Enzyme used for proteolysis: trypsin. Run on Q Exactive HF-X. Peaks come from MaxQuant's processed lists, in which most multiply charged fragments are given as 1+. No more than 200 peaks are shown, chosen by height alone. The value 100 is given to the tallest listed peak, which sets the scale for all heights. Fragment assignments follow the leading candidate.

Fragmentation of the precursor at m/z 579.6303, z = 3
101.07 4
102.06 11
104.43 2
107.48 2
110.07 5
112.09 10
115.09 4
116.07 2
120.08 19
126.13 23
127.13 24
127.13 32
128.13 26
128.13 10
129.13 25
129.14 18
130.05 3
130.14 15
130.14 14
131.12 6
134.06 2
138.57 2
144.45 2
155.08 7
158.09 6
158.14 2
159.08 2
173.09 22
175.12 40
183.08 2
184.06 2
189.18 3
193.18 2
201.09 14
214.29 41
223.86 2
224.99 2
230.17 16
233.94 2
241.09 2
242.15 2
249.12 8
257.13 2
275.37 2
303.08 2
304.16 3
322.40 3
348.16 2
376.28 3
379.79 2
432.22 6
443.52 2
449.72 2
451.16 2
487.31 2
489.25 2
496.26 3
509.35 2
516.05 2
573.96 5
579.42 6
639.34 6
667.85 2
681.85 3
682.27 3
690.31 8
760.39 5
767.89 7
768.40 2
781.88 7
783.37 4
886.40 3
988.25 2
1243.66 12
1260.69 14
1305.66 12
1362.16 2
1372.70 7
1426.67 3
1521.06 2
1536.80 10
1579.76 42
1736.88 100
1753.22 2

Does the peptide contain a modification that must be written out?
Yes, modified as follows: a TMT 6/10/11-plex tag on K5.

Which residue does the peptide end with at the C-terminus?
Residue: arginine (R).

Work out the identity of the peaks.
| m/z | ion |
|---|---|
| 175.12 | y1 +R |
| 304.16 | y2 +E |
| 432.22 | y3 +Q |
| 690.31 | y5 +EE |
| 1260.69 | y8 +K[TMT6plex]GR |
| 1536.80 | y10 +FE |
| 201.09 | b2 +AE |
| 348.16 | b3 +F |
| 1305.66 | b9 |
| 781.88 | b11²⁺ +QE |
| 158.09 | y1-NH3 |
| 886.40 | y7-NH3 |
| 1243.66 | y8-NH3 |
| 1372.70 | y9-NH3 |
| 760.39 | y10-NH3²⁺ |
| 183.08 | b2-H2O |
| 173.09 | a2 |
| 573.96 | parent-NH3³⁺ |
| 1736.88 | parent |
| 101.07 | imm(Q) |
| 102.06 | imm(E) |
| 112.09 | imm(R-NH3) |
| 120.08 | imm(F) |
| 230.17 | tag ion |
| 126.13 | reporter ion |
| 127.13 | reporter ion |
| 127.13 | reporter ion |
| 128.13 | reporter ion |
| 128.13 | reporter ion |
| 129.13 | reporter ion |
| 129.14 | reporter ion |
| 130.14 | reporter ion |
| 130.14 | reporter ion |

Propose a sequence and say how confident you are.
AEFEK[TMT6plex]GREEQER
Est. probability: 99%